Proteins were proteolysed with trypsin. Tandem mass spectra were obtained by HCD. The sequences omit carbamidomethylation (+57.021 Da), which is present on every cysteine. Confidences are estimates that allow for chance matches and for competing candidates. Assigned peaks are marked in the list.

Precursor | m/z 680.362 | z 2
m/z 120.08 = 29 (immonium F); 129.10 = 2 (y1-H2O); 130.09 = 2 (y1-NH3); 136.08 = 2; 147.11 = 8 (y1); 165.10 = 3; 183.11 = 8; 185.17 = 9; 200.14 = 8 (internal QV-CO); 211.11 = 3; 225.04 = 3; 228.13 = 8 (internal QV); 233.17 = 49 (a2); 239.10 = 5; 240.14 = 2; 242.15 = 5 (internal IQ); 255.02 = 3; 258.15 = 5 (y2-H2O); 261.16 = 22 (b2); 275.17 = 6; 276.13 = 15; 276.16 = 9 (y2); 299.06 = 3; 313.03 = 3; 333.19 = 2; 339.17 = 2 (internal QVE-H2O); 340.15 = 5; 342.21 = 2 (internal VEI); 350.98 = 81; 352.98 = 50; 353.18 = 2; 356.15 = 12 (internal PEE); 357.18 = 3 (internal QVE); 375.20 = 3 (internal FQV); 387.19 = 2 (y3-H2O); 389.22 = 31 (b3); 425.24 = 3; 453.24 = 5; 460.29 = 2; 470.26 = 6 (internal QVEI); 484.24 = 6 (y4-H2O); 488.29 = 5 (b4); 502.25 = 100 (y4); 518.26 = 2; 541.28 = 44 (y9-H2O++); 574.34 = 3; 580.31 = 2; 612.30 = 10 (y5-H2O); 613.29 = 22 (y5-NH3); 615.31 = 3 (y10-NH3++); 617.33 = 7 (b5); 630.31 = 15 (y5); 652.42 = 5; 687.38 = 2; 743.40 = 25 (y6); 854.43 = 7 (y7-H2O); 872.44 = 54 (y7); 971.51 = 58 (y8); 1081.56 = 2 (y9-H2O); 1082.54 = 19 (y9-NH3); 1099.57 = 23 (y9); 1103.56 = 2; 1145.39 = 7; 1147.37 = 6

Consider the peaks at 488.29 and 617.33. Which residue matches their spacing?
The match is glutamate (E): gap 129.04, residue mass 129.04.

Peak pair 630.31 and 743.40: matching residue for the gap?
Gap of 113.09 observed, consistent with residue mass 113.08 for leucine or isoleucine (L/I).

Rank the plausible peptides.
LFQVEIQPEEK
Reliability: 0.99

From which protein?
Ankyrin repeat domain-containing protein 18A (ANKRD18A, Q8IVF6), residues 662 to 672 (other genes whose proteins hold it: 1).

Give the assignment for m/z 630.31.
The annotation at m/z 630.31 is y5, which stands for the last 5 residues (QPEEK), charge 1+.